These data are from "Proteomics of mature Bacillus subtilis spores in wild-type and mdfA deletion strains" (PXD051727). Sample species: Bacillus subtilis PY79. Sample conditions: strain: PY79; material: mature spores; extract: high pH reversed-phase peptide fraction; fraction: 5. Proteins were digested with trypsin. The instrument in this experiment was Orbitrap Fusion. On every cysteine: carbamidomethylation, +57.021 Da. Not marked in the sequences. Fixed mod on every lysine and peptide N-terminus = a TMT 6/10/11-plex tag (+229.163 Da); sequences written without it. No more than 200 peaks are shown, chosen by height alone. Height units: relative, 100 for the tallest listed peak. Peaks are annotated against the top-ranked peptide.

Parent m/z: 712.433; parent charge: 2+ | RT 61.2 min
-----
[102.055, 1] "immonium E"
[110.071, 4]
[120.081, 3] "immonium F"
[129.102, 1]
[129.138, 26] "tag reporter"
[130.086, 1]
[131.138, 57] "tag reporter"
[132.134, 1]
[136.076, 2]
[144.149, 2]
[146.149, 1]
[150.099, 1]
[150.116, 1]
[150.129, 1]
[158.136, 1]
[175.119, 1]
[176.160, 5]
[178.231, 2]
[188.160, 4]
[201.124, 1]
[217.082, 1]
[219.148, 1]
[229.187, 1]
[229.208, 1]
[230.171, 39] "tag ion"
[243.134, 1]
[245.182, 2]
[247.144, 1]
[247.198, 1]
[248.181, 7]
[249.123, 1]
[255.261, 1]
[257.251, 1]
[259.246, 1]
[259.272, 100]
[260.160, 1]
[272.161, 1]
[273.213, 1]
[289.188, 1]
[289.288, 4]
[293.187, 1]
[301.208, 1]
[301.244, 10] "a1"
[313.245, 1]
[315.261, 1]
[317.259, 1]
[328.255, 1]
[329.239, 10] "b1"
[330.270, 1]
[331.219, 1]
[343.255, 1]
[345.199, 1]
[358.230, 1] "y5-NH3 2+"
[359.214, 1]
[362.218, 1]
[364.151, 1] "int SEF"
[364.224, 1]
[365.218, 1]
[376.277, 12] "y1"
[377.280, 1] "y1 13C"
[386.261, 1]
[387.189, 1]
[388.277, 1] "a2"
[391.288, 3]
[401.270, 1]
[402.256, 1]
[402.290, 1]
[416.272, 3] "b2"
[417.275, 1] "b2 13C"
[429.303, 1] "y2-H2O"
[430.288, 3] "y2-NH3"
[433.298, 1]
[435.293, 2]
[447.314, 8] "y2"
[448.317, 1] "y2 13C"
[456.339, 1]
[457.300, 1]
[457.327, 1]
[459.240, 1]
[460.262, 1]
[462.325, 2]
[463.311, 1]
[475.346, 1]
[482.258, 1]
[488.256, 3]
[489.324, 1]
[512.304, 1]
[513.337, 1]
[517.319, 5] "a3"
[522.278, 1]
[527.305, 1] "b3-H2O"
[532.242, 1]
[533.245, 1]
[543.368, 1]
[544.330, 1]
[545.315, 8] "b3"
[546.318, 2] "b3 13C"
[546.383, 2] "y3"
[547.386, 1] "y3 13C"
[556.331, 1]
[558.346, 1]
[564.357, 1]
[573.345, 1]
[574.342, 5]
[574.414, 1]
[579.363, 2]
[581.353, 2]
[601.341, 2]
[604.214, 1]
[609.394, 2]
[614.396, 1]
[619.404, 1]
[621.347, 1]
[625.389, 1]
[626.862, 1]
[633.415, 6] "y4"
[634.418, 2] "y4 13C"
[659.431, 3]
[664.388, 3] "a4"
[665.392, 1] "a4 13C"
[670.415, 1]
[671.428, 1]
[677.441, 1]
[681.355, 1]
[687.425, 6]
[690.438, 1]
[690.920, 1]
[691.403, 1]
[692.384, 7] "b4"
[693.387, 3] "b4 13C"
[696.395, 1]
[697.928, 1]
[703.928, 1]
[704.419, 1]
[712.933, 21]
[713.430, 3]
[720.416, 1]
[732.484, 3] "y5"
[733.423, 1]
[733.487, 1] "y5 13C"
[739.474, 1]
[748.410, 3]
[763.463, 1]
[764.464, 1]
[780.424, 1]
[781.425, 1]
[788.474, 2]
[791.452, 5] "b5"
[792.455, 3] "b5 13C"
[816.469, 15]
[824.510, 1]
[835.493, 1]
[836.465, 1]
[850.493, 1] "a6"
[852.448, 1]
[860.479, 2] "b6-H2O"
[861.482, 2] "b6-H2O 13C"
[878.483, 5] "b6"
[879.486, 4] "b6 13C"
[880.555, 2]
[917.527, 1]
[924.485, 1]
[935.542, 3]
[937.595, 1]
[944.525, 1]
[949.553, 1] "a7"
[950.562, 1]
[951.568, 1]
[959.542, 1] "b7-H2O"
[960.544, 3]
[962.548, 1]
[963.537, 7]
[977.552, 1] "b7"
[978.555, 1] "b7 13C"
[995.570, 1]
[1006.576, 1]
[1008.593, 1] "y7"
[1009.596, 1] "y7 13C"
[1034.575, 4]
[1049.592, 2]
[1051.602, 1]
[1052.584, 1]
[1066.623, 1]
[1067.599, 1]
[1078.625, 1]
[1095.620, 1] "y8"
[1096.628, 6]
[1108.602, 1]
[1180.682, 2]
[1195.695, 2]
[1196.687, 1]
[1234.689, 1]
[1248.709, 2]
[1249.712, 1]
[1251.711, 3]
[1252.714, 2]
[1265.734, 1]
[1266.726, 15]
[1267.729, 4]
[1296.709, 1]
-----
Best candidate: VSEFVSVAK, confident, 99%
Modified residues: only the fixed ones | Monoisotopic mass: 1422.8488 Da | Matched intensity: 42% | Backbone bonds with an ion: 8 of 8 | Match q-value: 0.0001 | Species: Bacillus subtilis | Neutral mass: 1422.851 Da | Residues the ladder does not order: none